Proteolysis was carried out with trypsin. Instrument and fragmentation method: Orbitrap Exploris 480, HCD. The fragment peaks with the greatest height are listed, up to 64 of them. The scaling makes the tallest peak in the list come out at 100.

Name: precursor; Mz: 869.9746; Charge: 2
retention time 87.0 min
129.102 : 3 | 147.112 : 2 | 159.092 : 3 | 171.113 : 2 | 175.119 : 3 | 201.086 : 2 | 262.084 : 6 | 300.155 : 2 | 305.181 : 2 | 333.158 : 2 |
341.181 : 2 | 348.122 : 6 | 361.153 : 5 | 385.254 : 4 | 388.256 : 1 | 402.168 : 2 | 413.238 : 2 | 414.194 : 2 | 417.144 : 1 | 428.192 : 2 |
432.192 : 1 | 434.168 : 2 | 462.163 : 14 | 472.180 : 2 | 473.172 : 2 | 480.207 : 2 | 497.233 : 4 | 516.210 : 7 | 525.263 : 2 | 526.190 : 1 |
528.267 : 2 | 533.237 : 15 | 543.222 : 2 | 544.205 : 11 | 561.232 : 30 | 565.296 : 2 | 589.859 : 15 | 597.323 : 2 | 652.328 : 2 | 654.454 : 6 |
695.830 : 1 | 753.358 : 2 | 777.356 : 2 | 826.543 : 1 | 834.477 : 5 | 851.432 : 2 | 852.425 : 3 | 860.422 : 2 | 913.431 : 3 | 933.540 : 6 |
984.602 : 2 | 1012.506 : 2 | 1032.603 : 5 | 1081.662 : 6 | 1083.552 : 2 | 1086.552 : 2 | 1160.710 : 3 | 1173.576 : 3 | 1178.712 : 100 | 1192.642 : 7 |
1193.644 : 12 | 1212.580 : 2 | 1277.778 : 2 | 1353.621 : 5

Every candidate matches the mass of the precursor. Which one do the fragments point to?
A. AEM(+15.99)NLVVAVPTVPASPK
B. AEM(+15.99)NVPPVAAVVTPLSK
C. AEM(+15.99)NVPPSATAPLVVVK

Selected: C, AEM(+15.99)NVPPSATAPLVVVK. b and y ions matched in the spectrum: 5 for A, 10 for B and 12 for C.

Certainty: 0.99
Assignments:
m/z 147.11: y1
m/z 654.45: y6
m/z 826.54: y8
m/z 984.60: y10
m/z 1081.66: y11
m/z 1178.71: y12
m/z 589.86: y12²⁺
m/z 1277.78: y13
m/z 201.09: b2
m/z 348.12: b3
m/z 462.16: b4
m/z 561.23: b5
m/z 129.10: y1-H2O
m/z 1160.71: y12-H2O
m/z 497.23: b5-CH4SO
m/z 543.22: b5-H2O
m/z 544.21: b5-NH3
m/z 434.17: a4
m/z 533.24: a5
m/z 262.08: internal M(+15.99)N
m/z 341.18: internal ATAP
m/z 361.15: internal M(+15.99)NV
m/z 525.26: internal PPSATA